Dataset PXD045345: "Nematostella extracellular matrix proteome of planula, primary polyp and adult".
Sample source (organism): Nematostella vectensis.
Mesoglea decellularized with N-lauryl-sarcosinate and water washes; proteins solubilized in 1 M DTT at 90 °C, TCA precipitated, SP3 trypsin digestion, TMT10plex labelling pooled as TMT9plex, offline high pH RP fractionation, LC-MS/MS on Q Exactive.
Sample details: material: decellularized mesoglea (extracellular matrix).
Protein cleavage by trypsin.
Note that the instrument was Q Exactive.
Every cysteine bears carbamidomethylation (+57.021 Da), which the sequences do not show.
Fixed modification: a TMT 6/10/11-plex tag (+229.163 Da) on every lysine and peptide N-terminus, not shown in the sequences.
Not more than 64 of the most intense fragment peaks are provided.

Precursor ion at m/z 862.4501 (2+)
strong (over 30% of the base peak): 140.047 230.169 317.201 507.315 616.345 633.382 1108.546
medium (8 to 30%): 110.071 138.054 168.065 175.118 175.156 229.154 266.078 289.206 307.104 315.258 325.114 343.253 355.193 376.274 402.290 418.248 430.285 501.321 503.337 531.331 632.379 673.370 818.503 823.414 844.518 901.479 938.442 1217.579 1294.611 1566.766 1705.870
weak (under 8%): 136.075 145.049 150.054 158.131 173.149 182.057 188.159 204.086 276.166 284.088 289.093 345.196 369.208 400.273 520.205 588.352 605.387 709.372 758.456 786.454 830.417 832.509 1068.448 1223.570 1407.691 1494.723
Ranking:
* SIADGLDNSDMK (prob. 0.99)
PTMs: only the fixed ones
Molecular formula: C66[13C]8H124N16[15N]2O26S
Calculated mass: 1722.8864 Da
Precursor error: -0.4 ppm
Explained intensity: 46%
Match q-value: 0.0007
Protein: Fibrinogen C-terminal domain-containing protein (NEMVEDRAFT_v1g248548, A7T1U4)
Species: Nematostella vectensis
Observed mass: 1722.886 Da
Residues whose order the peaks leave open: S9-D10
Assigned peaks: 230.17 intact tag | 289.21 a1 | 317.20 b1 | 376.27 y1 | 402.29 a2 | 430.29 b2 | 501.32 b3 | 507.32 y2 | 588.35 a4 | 616.35 b4 | 673.37 b5 | 709.37 y4 | 758.46 a6 | 786.45 b6 | 823.41 y5 | 901.48 b7 | 938.44 y6 | 1108.55 y8 | 1217.58 b10 | 1223.57 y9 | 1294.61 y10 | 1407.69 y11